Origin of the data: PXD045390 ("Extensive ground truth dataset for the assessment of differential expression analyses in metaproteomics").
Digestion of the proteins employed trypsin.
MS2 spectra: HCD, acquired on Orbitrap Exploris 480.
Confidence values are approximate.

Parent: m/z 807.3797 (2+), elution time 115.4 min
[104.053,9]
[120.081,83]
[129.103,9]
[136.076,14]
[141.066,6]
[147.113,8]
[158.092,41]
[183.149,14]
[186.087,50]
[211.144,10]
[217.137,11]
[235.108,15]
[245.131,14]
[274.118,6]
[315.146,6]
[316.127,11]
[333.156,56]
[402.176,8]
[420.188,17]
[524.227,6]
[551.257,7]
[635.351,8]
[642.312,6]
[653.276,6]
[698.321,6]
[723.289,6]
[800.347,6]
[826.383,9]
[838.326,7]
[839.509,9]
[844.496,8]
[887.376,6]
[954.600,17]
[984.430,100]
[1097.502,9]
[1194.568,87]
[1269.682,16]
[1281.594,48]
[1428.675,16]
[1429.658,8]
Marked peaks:
147.113,y1+
653.276,y5+
800.347,y6+
887.376,y7+
984.430,y8+
1097.502,y9+
1194.568,y10+
1281.594,y11+
1428.675,y12+
186.087,b2+
333.156,b3+
420.188,b4+
129.103,y1-H2O+
315.146,b3-H2O+
316.127,b3-NH3+
402.176,b4-H2O+
158.092,a2+
183.149,internal PL-CO
211.144,internal PL
235.108,internal FS
120.081,imm(F)
Plausible peptides: {"NAFSPLPSFEFDDK": "99%"}
Mods: none
Chemical formula: C75H104N16O24
Calculated monoisotopic mass: 1612.7409 Da
Mass error: +2.4 ppm
Intensity explained: 78%
Backbone bonds with an ion: 9 of 13
Precursor neutral mass: 1612.745 Da